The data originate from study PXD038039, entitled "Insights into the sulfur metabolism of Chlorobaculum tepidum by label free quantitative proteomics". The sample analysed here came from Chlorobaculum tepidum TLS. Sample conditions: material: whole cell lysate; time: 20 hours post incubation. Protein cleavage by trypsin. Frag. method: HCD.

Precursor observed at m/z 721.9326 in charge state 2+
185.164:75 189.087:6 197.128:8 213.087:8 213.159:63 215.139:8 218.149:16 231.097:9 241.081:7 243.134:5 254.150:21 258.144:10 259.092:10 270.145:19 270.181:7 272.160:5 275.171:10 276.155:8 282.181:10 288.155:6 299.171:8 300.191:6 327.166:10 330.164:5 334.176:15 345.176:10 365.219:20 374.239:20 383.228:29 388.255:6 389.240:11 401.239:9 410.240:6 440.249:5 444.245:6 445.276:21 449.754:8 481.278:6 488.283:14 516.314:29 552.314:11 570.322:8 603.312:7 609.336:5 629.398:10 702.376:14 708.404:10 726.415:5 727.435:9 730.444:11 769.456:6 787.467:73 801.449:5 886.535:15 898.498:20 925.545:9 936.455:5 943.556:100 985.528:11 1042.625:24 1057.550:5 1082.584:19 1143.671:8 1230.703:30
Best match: LVSTVGVGTIAAGVAK - 0.99
Molecular formula: C64H115N17O20; Theoretical neutral mass: 1441.8504 Da; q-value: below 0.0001; Organism: Chlorobaculum tepidum; Neutral mass: 1441.851 Da; Order not shown by the fragments: L1-V2, G13-V14, A15-K16
Marked peaks: {"185.164": "a2", "189.087": "int(ST)", "197.128": "int(TI-H2O)", "213.159": "b2", "215.139": "int(TI)", "218.149": "y2", "254.150": "int(GTI-H2O)", "258.144": "int(TVG)", "270.145": "int(VST-H2O)", "272.160": "int(GTI)", "282.181": "b3-H2O", "288.155": "int(VST)", "299.171": "int(AAGV)", "300.191": "b3", "345.176": "int(STVG)", "374.239": "y4", "383.228": "b4-H2O", "401.239": "b4", "445.276": "y5", "516.314": "y6", "629.398": "y7", "730.444": "y8", "769.456": "y9-H2O", "787.467": "y9", "886.535": "y10", "925.545": "y11-H2O", "943.556": "y11", "1042.625": "y12", "1143.671": "y13", "1230.703": "y14"}